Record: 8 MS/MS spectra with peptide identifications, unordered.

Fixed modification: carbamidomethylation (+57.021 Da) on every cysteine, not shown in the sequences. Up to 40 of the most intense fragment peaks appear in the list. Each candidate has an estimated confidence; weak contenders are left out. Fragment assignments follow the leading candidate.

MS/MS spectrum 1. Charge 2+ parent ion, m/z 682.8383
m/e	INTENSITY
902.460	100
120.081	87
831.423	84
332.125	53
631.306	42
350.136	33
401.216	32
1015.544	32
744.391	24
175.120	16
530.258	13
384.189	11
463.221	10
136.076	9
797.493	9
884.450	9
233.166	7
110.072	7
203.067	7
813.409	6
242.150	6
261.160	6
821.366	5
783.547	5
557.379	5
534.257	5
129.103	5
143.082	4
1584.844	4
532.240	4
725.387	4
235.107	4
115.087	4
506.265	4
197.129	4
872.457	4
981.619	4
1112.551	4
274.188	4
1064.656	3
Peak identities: imm F 120.081, y_1 175.120, b_2 203.067, internal FL-CO 233.166, internal SF 235.107, internal FL 261.160, b_3-H2O 332.125, b_3 350.136, y_3-NH3 384.189, y_3 401.216, b_4 463.221, a_5 506.265, y_4 530.258, b_5 534.257, y_5 631.306, y_6 744.391, y_7-H2O 813.409, y_7 831.423, y_8-H2O 884.450, y_8 902.460, y_9 1015.544
Shortlist:
  DSFLASLTEPER, very high
Theoretical neutral mass: 1363.6620 Da
Precursor error: +0.1 ppm
Stretches of unproven order: D1-S2, P10-E11

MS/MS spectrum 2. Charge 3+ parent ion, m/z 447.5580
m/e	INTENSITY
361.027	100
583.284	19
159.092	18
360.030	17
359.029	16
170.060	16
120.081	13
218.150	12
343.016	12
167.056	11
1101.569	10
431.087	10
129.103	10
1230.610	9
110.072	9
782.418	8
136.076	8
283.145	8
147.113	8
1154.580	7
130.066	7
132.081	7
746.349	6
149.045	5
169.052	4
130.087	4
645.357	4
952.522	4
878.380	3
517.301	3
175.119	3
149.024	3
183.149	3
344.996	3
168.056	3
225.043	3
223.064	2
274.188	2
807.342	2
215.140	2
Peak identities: imm H 110.072, y_1-H2O 129.103, y_1-NH3 130.087, y_1 147.113, imm W 159.092, y_2 218.150, y_5 517.301, y_6 645.357, y_7 782.418, b_7-NH3 807.342, b_8-NH3 878.380, y_9 952.522, y_11 1154.580
Shortlist:
  WSDGLHQAVEAK, very high
Theoretical neutral mass: 1339.6521 Da
Precursor error: +0.1 ppm
Stretches of unproven order: S2-D3, G4-L5, A8-E10

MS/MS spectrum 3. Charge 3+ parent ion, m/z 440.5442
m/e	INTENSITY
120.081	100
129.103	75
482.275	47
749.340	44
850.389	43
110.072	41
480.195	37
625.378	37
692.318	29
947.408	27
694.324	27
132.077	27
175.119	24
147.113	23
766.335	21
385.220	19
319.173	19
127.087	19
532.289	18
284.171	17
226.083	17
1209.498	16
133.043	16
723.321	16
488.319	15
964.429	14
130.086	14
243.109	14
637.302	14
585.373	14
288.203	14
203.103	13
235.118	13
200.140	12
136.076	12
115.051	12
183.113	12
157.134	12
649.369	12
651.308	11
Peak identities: imm H 110.072, imm F 120.081, y_1-H2O 129.103, y_1-NH3 130.086, imm C(cam) 133.043, y_1 147.113, b_2-NH3 226.083, b_2 243.109, y_2 284.171, y_3 385.220, y_4 532.289, y_5 692.318, y_6 749.340, y_7 850.389, y_8-NH3 947.408, y_8 964.429
Shortlist:
  NQLNTGCFTHK, very high
Theoretical neutral mass: 1318.6088 Da
Precursor error: +1.5 ppm
Stretches of unproven order: N1-Q2

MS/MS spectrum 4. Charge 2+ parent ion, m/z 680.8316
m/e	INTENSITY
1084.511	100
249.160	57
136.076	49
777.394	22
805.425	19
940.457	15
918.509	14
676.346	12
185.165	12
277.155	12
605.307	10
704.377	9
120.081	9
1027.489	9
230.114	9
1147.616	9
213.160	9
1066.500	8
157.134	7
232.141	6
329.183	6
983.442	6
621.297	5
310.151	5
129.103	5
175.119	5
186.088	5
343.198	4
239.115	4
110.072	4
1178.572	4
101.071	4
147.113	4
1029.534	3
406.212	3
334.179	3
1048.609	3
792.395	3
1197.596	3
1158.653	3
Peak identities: imm Y 136.076, y_1 175.119, y_2 232.141, a_2 249.160, b_2 277.155, b_3 334.179, y_5 605.307, y_6 676.346, y_7 777.394, y_8 940.457, y_9 1027.489, y_10-H2O 1066.500, y_10 1084.511, y_11 1197.596
Shortlist:
  YIGSYTALMEGR, very high
Theoretical neutral mass: 1359.6493 Da
Precursor error: -0.5 ppm
Stretches of unproven order: L8-E10

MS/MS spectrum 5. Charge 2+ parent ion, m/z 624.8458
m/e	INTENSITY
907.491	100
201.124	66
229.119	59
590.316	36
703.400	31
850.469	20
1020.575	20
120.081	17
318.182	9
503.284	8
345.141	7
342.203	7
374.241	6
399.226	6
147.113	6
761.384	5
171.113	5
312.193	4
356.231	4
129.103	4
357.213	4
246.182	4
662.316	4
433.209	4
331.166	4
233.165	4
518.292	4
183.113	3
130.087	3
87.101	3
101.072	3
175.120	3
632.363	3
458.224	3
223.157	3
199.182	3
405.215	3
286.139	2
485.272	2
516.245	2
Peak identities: imm Q 101.072, imm F 120.081, y_1-H2O 129.103, y_1-NH3 130.087, y_1 147.113, internal IG 171.113, a_2 201.124, b_2 229.119, y_2 246.182, internal IGF 318.182, b_3 342.203, internal SEQ 345.141, y_3-H2O 356.231, y_3-NH3 357.213, y_3 374.241, b_4 399.226, internal GFIS 405.215, internal ISEQ 458.224, y_4-H2O 485.272, y_4 503.284, y_5 590.316, y_6 703.400, y_7 850.469, y_8 907.491, y_9 1020.575
Shortlist:
  DLIGFISEQVK, very high
Theoretical neutral mass: 1247.6762 Da
Precursor error: +0.7 ppm
Stretches of unproven order: D1-L2

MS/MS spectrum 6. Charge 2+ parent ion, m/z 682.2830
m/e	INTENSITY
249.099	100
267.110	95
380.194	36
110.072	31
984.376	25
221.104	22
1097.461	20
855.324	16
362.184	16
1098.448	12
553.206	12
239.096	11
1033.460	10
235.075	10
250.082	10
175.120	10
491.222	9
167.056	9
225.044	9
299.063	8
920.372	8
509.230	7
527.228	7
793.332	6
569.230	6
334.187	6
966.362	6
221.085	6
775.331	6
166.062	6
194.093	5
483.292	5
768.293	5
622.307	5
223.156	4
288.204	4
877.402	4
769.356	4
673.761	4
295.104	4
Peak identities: imm H 110.072, internal SM[+15.9949] 235.075, b_2-H2O 249.099, b_2 267.110, b_3-H2O 362.184, b_3 380.194, b_4-H2O 491.222, b_4 509.230, y_4 553.206, prec-NH3++ 673.761, y_6 768.293, y_7 855.324, y_8-CH4SO 920.372, y_8-H2O 966.362, y_8 984.376, y_9-CH4SO 1033.460, y_9 1097.461
Shortlist:
  EHIESNTHSM[+15.9949]Y, very high
Theoretical neutral mass: 1362.5510 Da
Precursor error: +0.3 ppm
Stretches of unproven order: E1-H2, N6-T7, H8-Y11

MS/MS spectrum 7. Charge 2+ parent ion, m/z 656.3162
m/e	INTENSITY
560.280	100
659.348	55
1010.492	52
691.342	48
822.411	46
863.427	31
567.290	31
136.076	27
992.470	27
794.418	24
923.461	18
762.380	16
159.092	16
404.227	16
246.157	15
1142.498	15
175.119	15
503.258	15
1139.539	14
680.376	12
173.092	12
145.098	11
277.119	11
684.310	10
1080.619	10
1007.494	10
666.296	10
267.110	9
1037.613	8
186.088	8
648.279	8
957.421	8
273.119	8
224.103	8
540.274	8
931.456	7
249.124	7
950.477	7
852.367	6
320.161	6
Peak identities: a_2 145.098, b_2 173.092, b_3 320.161, y_6 691.342, y_7 762.380, y_8 863.427, y_9 992.470, y_10 1139.539
Shortlist:
  TAFETAPQFDGK, high
Theoretical neutral mass: 1310.6143 Da
Precursor error: +2.7 ppm
Stretches of unproven order: T1-A2, P7-K12

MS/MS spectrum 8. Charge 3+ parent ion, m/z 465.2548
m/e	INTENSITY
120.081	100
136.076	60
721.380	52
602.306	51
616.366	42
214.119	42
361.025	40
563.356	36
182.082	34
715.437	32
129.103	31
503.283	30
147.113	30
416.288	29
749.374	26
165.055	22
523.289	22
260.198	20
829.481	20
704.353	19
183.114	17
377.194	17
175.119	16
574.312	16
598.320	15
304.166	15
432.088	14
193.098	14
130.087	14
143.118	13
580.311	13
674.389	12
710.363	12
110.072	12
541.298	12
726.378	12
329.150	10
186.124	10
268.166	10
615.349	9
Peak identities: imm F 120.081, y_1-H2O 129.103, y_1-NH3 130.087, y_1 147.113, y_2 260.198, internal FGV 304.166, y_4 416.288, y_5 563.356, y_6-NH3 674.389
Shortlist:
  VMISGTNQFGVIK, high
Theoretical neutral mass: 1392.7435 Da
Precursor error: -0.7 ppm
Stretches of unproven order: V1-Q8, G10-V11

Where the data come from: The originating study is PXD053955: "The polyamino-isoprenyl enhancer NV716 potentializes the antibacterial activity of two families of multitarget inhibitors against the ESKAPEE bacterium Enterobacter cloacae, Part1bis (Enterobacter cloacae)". Organism(s): Enterobacter cloacae. Protein digestion was performed with trypsin. These spectra were measured on Q Exactive Plus. The peak lists were processed by MaxQuant, which moves fragments of known charge to their 1+ m/z.